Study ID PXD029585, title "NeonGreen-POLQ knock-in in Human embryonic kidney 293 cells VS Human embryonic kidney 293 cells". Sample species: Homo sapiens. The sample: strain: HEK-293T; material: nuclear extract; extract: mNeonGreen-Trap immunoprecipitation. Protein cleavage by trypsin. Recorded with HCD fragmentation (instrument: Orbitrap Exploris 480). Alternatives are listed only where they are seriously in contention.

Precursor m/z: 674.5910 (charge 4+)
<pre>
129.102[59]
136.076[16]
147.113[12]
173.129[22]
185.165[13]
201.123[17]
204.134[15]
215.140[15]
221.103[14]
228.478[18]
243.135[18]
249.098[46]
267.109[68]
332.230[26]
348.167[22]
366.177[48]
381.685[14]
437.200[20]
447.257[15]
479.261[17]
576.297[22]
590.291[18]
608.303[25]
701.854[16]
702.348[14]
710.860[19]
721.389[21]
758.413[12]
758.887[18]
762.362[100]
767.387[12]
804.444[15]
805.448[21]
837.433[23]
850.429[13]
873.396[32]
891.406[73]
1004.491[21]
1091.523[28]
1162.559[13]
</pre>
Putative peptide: EHVLELENSKGPSLASLEGEEDKGK
ID confidence: 99%
Other contenders: none found
Modified residues: none
Calculated monoisotopic mass: 2694.3348 Da
Precursor error: +0.0 ppm
Bonds covered: 17 of 24
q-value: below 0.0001
Protein match: A-kinase anchor protein 1, mitochondrial (AKAP1, Q92667)
Residues: 223-247
Organism: Homo sapiens
Stretches of unproven order: E1-H2, N8-S13, G19-E20
Assigned peaks:
y7+: 762.362
y8+: 891.406
b2+: 267.109
y1-H2O+: 129.102
b3+: 366.177
b2-H2O+: 249.098
y8-H2O+: 873.396
y10+: 1091.523
y3+: 332.230
b5+: 608.303
b16-H2O++: 837.433
int. SL-CO: 173.129
b3-H2O+: 348.167
y5+: 576.297
y9+: 1004.491
b6+: 721.389
y8-H2O++: 437.200
b13++: 710.860
int. LE: 243.135
b5-H2O+: 590.291
b4+: 479.261
int. SL: 201.123
b13-H2O++: 701.854
y4+: 447.257
int. LE-CO: 215.140
y2+: 204.134
y7++: 381.685
b13-NH3++: 702.348
b7+: 850.429
y11+: 1162.559
y1+: 147.113